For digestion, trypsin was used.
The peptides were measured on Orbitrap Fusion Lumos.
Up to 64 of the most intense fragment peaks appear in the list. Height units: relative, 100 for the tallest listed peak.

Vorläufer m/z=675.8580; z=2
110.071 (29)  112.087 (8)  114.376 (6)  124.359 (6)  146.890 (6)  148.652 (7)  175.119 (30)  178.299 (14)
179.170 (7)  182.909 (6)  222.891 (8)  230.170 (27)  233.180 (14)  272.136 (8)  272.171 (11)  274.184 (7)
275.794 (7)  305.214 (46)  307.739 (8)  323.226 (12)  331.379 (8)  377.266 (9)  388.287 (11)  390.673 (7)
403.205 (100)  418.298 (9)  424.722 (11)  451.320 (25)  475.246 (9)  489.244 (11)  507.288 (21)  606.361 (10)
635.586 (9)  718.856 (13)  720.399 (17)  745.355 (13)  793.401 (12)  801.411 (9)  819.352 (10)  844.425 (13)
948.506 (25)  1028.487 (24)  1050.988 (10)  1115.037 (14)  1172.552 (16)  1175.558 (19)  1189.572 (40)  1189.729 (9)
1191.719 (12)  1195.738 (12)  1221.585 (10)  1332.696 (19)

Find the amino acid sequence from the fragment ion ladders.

Precursor m/z = 675.8580, charge = 2+, neutral mass = 1349.701 Da.

y ions read from the C-terminal end; the starting point is water plus a proton (19.018):
y1 175.119: +156.101 = R
y3 403.205: +228.086 = maybe M + P, or N + N; order not shown
y ion 745.355: +342.150 = a gap that this step does not resolve
y ion 844.425: +99.070 = V
Subtract the last y ion from the whole peptide (MH+): 506.28 = maybe A + M, or C + V, or D + S, or T + T, after taking off the terminal +304.21; order not shown

Here is the b series, read from the N-terminus and starting from a proton (1.007):
b ion 507.288: +506.281 = maybe A + M, or C + V, or D + S, after taking off the terminal +304.21; order not shown
b ion 606.361: +99.073 = V
b ion 720.399: +114.038 = N
b ion 948.506: +228.107 = maybe D + L/I, or E + V, or M + P; order not shown
Beyond the last b ion, up to the whole peptide (MH+, less water): 384.19 = a gap that this step does not resolve

From these steps alone: <506.281>VN<228.107><228.086>R.

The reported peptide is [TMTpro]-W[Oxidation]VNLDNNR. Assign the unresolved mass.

[TMTpro]-W[Oxidation] accounts for the 506.281 gap (calc. 506.281).
LD accounts for the 228.107 gap (calc. 228.111).
NN accounts for the 228.086 gap (calc. 228.086).
Total: 1349.701 Da calculated, 1349.701 Da from the precursor.

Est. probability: 0.90
Peak labels: 175.119: y(1), 403.205: y(3), 745.355: y(6), 844.425: y(7), 507.288: b(1), 606.361: b(2), 720.399: b(3), 948.506: b(5), 272.136: y(2)-17, 112.087: immonium R-17, 305.214: whole tag